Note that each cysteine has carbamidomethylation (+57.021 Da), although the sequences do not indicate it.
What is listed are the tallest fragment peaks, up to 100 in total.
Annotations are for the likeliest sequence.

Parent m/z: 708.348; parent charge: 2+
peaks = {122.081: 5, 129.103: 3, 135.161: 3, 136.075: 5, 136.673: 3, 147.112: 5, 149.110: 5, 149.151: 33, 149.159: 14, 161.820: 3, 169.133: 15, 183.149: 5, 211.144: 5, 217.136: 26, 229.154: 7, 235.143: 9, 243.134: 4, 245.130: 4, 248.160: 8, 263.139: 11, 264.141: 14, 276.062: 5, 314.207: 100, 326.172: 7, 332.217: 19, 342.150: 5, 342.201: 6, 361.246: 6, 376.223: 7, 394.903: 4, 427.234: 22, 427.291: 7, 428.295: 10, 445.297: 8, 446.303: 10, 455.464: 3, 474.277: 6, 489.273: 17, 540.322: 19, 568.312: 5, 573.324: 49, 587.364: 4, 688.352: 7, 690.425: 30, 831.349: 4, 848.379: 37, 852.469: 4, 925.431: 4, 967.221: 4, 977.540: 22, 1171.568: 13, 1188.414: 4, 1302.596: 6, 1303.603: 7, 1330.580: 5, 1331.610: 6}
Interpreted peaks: 147.112 y1 | 248.160 y2 | 361.246 y3 | 573.324 y5 | 688.352 y6 | 848.379 y7 | 1171.568 y10 | 1302.596 y11 | 245.130 b2 | 342.150 b3 | 568.312 b5 | 129.103 y1-H2O | 831.349 y7-NH3 | 217.136 a2 | 540.322 a5 | 326.172 internal PDL | 1303.603 y11 iso1
Sequence: IMN(-nh3)LICDPDLTK (confidence 0.75)
Observed mass: 1414.681 Da

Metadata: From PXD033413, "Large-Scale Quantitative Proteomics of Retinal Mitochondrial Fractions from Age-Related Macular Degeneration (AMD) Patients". Sample organism: Homo sapiens. Conditions of this sample: material: retinal pigment epithelium, organelle-enriched fraction; clinical group: early AMD (Minnesota Grading System stage 2). Digestion was done with trypsin. Acquisition was done on Orbitrap Fusion Lumos.